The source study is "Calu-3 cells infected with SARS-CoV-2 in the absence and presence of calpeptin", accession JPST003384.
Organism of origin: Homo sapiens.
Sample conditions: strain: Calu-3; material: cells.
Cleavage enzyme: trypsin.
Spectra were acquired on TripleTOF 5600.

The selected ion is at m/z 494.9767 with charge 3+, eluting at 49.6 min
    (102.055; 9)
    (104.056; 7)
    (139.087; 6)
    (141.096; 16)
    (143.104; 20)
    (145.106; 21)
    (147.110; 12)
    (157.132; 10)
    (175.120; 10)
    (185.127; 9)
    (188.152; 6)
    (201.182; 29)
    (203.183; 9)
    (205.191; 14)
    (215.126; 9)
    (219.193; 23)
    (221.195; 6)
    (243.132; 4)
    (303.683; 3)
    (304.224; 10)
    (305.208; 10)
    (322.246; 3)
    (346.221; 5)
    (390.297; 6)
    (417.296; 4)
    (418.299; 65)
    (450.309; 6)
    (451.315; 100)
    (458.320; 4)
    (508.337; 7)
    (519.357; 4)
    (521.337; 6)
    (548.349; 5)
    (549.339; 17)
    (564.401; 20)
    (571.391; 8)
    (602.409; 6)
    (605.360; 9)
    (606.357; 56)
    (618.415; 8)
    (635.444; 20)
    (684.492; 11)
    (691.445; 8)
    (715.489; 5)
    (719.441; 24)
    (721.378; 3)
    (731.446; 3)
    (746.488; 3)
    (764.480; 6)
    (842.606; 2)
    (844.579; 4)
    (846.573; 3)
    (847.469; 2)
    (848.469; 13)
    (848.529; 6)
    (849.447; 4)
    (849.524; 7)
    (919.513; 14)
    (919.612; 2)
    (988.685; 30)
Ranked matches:
#1 [+304.2054]-LMGLEALK[+304.2054], 0.99
Molecular formula: C53[13C]14H119N15[15N]2O17S
Calculated monoisotopic mass: 1481.9101 Da
Precursor mass error: -1.2 ppm
Matched intensity: 53%
Protein match: T-complex protein 1 subunit epsilon (CCT5, P48643)
Position in protein: 28-35
Taxon: Homo sapiens
Neutral mass: 1481.908 Da
Ion assignments:
- 451.32: y1
- 564.40: y2
- 635.44: y3
- 764.48: y4
- 418.30: b1
- 549.34: b2
- 606.36: b3
- 719.44: b4
- 848.47: b5
- 919.51: b6
- 618.42: y3-NH3
- 390.30: a1
- 521.34: a2
- 691.45: a4
- 157.13: internal-AL-CO
- 185.13: internal-AL
- 243.13: internal-LE
- 102.06: Imm-E